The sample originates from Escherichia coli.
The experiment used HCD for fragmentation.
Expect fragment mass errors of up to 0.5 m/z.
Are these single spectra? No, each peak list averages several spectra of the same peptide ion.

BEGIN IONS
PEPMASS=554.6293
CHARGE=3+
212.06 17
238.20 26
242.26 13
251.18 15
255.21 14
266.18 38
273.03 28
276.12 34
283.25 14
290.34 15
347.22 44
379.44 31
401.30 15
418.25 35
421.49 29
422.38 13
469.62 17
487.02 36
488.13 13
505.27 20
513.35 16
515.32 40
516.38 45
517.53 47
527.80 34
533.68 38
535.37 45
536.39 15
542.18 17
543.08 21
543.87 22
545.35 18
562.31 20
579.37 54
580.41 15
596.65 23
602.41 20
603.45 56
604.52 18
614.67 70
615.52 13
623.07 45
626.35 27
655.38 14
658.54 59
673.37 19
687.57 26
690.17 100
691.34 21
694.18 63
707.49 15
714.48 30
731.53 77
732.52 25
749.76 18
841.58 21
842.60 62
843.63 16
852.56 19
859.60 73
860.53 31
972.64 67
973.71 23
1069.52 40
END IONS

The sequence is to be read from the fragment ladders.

With m/z 554.6293 and charge 3+, the precursor has a neutral mass of 1660.866 Da.

y series, reading in from the C-terminus, initial value water plus a proton (19.018):
y(n) 379.44: +360.42 = a gap (residues unknown)
y(n) 516.38: +136.94 = H
y(n) 603.45: +87.07 = S
y(n) 731.53: +128.08 = K/Q
y(n) 859.60: +128.07 = K/Q
y(n) 972.64: +113.04 = L/I
Going from the last y ion to the whole peptide (MH+): 689.23 = a gap (residues unknown)

b ladder, starting at 1.007 for a proton, read from the N-terminus:
b2 276.12: +275.11 = a gap that could be F + K/Q, or K/Q + M(+15.99)
b3 347.22: +71.10 = A
b4 418.25: +71.03 = A
b5 505.27: +87.02 = S
b6 562.31: +57.04 = G

Between the cleavages of b 562.31 and y 972.64, by the precursor mass: 127.93 = K/Q

Combined: <275.11>AASG(K/Q)L(K/Q)(K/Q)SH<360.42>. These steps give only the mass of each gap. Mass does not tell L from I, so L stands for either.

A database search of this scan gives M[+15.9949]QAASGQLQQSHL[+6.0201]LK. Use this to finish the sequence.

Gap 275.11 -> M[+15.9949]Q (275.094)
Gap 360.42 -> L[+6.0201]LK (360.283)
Its calculated mass is 1660.866 Da, and the precursor gives 1660.866.

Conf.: 0.99
Fragment annotation: 242.26 (y2-H2O); 276.12 (b2); 347.22 (b3); 379.44 (y3); 401.30 (b4-NH3); 418.25 (b4); 421.49 (y7-H2O++); 487.02 (y8++); 505.27 (b5); 516.38 (y4); 545.35 (b6-NH3); 562.31 (b6); 579.37 (y10++); 603.45 (y5); 604.52 (y5 isotope); 623.07 (y11++); 658.54 (y12++); 673.37 (b7-NH3); 694.18 (y13++); 731.53 (y6); 732.52 (y6 isotope); 841.58 (y7-H2O); 859.60 (y7); 860.53 (y7 isotope); 972.64 (y8); 973.71 (y8 isotope)